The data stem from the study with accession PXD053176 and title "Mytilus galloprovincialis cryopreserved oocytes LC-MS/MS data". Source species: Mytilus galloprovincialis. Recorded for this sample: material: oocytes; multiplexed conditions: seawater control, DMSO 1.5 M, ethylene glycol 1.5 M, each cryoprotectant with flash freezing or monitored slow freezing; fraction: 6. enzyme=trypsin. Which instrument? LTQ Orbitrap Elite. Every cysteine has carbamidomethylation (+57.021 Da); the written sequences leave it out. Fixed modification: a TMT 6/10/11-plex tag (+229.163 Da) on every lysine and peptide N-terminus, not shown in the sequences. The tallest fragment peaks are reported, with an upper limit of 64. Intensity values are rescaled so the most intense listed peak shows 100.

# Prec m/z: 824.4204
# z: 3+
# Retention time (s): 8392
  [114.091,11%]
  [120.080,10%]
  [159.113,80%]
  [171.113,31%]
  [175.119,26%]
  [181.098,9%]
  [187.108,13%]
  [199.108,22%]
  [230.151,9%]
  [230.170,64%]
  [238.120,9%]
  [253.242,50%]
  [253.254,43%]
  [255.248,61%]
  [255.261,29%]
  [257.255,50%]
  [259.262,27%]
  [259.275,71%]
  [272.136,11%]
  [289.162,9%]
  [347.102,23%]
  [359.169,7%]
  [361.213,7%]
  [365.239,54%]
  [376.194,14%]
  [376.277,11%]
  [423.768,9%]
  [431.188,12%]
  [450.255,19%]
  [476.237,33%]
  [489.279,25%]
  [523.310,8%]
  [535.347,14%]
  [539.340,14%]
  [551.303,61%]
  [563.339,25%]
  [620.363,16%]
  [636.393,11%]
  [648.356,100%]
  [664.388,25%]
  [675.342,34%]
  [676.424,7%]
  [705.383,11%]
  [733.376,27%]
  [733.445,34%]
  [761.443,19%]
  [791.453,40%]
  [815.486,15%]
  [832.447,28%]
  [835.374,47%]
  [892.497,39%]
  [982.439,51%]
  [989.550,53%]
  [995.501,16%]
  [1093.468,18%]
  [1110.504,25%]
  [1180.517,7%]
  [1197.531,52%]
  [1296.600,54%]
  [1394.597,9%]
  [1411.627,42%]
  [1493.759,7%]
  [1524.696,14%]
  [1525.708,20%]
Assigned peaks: {"y1+": 175.119, "y2+": 289.162, "y3+": 376.194, "y4+": 489.279, "y6+": 675.342, "y7+": 835.374, "y8+": 982.439, "y9+": 1110.504, "y10+": 1197.531, "y11+": 1296.600, "y12+": 1411.627, "y2-NH3+": 272.136, "y3-NH3+": 359.169, "y9-NH3+": 1093.468, "y12-NH3+": 1394.597, "int. CGE": 347.102, "F immonium": 120.080, "tag ion": 230.170}
Leading candidate: SVPTGYILDVSQFCGEISNR
Match confidence: high
Error: +1.2 ppm
Cleavages seen: 11 of 19
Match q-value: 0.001
Taxon: Mytilus galloprovincialis
Peptide ends: one end was not made by the enzyme